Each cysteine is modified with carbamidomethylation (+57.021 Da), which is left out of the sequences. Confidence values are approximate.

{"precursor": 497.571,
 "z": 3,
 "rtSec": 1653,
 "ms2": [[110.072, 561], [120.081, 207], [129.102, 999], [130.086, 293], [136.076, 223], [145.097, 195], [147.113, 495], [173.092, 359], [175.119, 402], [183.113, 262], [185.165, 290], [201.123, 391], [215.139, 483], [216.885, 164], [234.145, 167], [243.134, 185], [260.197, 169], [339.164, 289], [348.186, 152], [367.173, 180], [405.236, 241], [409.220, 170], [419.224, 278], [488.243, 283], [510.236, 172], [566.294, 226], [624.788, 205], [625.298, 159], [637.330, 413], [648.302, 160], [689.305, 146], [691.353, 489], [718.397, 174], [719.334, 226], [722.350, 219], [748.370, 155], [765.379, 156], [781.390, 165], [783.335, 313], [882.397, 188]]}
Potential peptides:
* IETQHVAAM(ox)EMSK, probability 0.80
* IETQHVAAMEM(ox)SK, probability 0.15
Too few site-determining ions to place the modification firmly.
Protein match: Hexokinase HKDC1 (Hkdc1, Q91W97) | Taxon: Mus musculus | Observed mass: 1489.691 Da
Fragment ions under the best match:
129.102,y1-18
110.072,immonium H
147.113,y1
215.139,a2
783.335,y7
130.086,y1-17
719.334,y7-64
624.788,y11^2
882.397,y8
243.134,b2
367.173,int(TQH)
510.236,y9^2
234.145,y2
648.302,y6-64
689.305,y12^2

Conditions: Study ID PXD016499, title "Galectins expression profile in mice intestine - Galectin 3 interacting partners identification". Organism: Mus musculus. The sample: strain: C57BL/6; material: jejunum enterocytes. The proteins had been digested by trypsin. Fragmentation | HCD.